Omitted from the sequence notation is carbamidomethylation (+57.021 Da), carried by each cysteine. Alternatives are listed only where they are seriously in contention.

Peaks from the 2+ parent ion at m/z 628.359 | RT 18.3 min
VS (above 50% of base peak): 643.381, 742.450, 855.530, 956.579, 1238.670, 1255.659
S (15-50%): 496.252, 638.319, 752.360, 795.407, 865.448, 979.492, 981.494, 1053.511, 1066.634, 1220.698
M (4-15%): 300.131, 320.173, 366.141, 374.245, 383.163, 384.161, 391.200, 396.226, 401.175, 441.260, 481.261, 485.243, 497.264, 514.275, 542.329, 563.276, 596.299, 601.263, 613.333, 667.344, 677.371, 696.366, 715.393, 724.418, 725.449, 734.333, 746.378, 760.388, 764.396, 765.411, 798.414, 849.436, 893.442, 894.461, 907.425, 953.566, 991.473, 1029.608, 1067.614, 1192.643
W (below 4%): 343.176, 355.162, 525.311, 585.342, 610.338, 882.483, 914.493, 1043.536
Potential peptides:
  NGQTLVTPANIK (99%)
Formula: C54H94N16O18
Intensity explained: 45%
Cleavages seen: 6 of 11
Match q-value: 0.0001
Source protein: Dynein-1, subspecies f (L914_13815, W2KQW1)
Species: Phytophthora nicotianae
Measured neutral mass: 1254.703 Da
Order taken from the database: N1-Q3, P8-A9, N10-K12
Fragment matches: y7 (742.450), y9 (956.579), y6 (643.381), y8 (855.530), b10-17 (979.492), y10-18 (1066.634), b9-17 (865.448), b5-18 (496.252), y5 (542.329), b4 (401.175), b6 (613.333), b4-18 (383.163), b3 (300.131), b7-18 (696.366), y10-17 (1067.614), b6-17 (596.299), internal PANI (396.226), y3 (374.245), b9 (882.483), y5-17 (525.311), a6 (585.342)

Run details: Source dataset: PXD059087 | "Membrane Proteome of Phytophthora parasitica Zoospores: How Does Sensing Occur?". The origin of the sample is Phytophthora nicotianae. Recorded for this sample: material: zoospore flagella membrane fraction; time: zoospore stage; medium: V8 liquid medium, then 2% water agar for 7 days, zoospores released in water; extract: membrane-enriched (Mem-PER), SDS-PAGE gel band in-gel tryptic digest. Proteins were digested with trypsin. Spectrometer: timsTOF Pro.